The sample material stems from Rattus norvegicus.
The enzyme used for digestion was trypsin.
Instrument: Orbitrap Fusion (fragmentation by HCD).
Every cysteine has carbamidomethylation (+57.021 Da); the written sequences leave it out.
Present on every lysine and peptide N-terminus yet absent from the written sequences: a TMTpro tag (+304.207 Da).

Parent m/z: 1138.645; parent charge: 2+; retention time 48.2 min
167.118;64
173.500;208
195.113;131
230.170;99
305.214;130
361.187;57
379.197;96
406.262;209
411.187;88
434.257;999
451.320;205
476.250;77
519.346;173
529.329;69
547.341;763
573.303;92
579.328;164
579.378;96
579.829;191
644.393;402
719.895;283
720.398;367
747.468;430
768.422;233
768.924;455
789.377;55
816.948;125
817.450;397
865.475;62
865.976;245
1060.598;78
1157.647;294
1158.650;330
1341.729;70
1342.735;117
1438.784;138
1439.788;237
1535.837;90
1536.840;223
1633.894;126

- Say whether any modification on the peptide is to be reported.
  Negative.

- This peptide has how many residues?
  It contains 16 residues.

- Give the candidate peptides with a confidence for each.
  ELPPPPPSPPSEPAQK
Match confidence: very strong, 99%
Next best: none close

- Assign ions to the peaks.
  451.320 y1; 579.378 y2; 747.468 y4; 1060.598 y7; 1157.647 y8; 579.328 y8 2+; 1341.729 y10; 1438.784 y11; 719.895 y11 2+; 1535.837 y12; 768.422 y12 2+; 816.948 y13 2+; 865.475 y14 2+; 434.257 b1; 547.341 b2; 644.393 b3; 529.329 b2-H2O; 406.262 a1; 519.346 a2; 167.118 internal-PP-CO; 195.113 internal-PP; 379.197 internal-PPPS; 411.187 internal-PPSE; 476.250 internal-PPPPS; 573.303 internal-PPPPPS; 305.214 whole tag; 579.829 y8 2+ isotope; 720.398 y11 2+ isotope; 1158.650 y8 isotope; 1439.788 y11 isotope

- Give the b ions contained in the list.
  b1, b2 and b3.

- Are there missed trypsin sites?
  No missed cleavages.

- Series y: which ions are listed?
  y1, y2, y4, y7, y8, y10, y11, y12, y13 and y14.